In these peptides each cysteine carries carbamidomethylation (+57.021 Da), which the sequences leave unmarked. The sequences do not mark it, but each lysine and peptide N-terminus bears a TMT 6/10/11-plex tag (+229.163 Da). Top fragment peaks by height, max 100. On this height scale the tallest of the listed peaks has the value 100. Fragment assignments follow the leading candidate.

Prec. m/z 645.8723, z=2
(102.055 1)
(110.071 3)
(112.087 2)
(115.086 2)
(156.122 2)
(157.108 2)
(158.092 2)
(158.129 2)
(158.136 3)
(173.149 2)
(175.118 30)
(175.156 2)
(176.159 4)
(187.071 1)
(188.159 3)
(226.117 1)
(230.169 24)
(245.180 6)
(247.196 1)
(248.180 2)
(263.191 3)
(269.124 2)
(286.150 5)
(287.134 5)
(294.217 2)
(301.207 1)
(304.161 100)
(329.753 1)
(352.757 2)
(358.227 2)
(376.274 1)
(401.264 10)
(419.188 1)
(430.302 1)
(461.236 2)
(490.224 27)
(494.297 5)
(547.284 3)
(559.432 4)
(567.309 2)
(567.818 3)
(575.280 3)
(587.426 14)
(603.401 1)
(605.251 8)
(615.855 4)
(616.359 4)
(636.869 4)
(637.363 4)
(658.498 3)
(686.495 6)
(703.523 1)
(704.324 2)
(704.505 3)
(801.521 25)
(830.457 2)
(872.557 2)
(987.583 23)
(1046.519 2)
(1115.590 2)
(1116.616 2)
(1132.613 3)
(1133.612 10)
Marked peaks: {"102.055": "imm. E", "112.087": "imm. R-NH3", "157.108": "y1-H2O", "158.092": "y1-NH3", "175.118": "y1", "187.071": "int N[Deamidated]A", "230.169": "cleaved tag", "286.150": "y2-H2O", "287.134": "y2-NH3", "304.161": "y2", "419.188": "y3", "490.224": "y4", "494.297": "b5(2+)", "559.432": "a1", "587.426": "b1", "605.251": "y5", "636.869": "precursor-H2O(2+)", "637.363": "precursor-NH3(2+)", "658.498": "a2", "686.495": "b2", "704.324": "y6", "801.521": "b3", "872.557": "b4", "987.583": "b5", "1116.616": "b6"}
Likeliest peptide: KVN[Deamidated]ADER (prob. 0.99)
Molecular formula: C49[13C]8H97N13[15N]2O18
Mass error: -3.5 ppm
Share of listed intensity explained: 75%
Bonds covered: 6 of 6
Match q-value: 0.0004
Residues the ladder does not order: none

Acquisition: Sample source (organism): Mus musculus. Conditions of this sample: material: CD4+ T cell blasts; extract: streptavidin affinity purification; mixed: p110δ-AviTag vs control pull-down, unstimulated vs TCR-stimulated. The protease used was trypsin. Note that the data were acquired on Q Exactive Plus with HCD fragmentation.